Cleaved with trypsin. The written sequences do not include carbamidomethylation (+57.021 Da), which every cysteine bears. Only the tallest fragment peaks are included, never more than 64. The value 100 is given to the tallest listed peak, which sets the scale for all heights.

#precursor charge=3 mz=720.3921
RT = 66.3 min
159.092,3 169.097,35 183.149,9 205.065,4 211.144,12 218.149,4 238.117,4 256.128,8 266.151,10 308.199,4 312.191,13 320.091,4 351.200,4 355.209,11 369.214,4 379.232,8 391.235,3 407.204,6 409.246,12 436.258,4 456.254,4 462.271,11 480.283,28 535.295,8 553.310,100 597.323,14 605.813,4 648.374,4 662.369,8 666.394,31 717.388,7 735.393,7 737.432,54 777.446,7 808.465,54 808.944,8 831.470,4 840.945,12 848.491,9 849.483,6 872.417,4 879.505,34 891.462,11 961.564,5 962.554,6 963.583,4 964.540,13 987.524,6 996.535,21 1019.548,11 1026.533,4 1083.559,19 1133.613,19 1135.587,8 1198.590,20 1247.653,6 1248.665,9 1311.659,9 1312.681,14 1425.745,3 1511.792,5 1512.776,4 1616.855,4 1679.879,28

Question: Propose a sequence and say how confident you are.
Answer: {"APPLTPASILDGM[Oxidation]AAALPTHAK": "secure, 99%"}

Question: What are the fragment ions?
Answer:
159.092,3 [unassigned] 169.097,35 [b(2)] 183.149,9 [int(PL-28)] 205.065,4 [int(GM[Oxidation])] 211.144,12 [int(PL)] 218.149,4 [y(2)] 238.117,4 [int(PAS-18)] 256.128,8 [int(PAS)] 266.151,10 [b(3)] 308.199,4 [int(PPL)] 312.191,13 [int(PLT)] 320.091,4 [int(DGM[Oxidation])] 351.200,4 [unassigned] 355.209,11 [y(3)] 369.214,4 [y(7)^2] 379.232,8 [b(4)] 391.235,3 [unassigned] 407.204,6 [int(PTHA)] 409.246,12 [int(PPLT)] 436.258,4 [unassigned] 456.254,4 [y(4)] 462.271,11 [b(5)-18] 480.283,28 [b(5)] 535.295,8 [y(5)-18] 553.310,100 [y(5)] 597.323,14 [int(PASILD)] 605.813,4 [unassigned] 648.374,4 [b(7)] 662.369,8 [unassigned] 666.394,31 [y(6)] 717.388,7 [b(8)-18] 735.393,7 [b(8)] 737.432,54 [y(7)] 777.446,7 [unassigned] 808.465,54 [y(8)] 808.944,8 [unassigned] 831.470,4 [unassigned] 840.945,12 [unassigned] 848.491,9 [b(9)] 849.483,6 [unassigned] 872.417,4 [unassigned] 879.505,34 [y(9)] 891.462,11 [unassigned] 961.564,5 [b(10)] 962.554,6 [unassigned] 963.583,4 [unassigned] 964.540,13 [unassigned] 987.524,6 [y(20)-17^2] 996.535,21 [unassigned] 1019.548,11 [unassigned] 1026.533,4 [y(10)] 1083.559,19 [y(11)] 1133.613,19 [b(12)] 1135.587,8 [unassigned] 1198.590,20 [y(12)] 1247.653,6 [unassigned] 1248.665,9 [unassigned] 1311.659,9 [y(13)] 1312.681,14 [unassigned] 1425.745,3 [unassigned] 1511.792,5 [y(15)] 1512.776,4 [unassigned] 1616.855,4 [unassigned] 1679.879,28 [y(17)]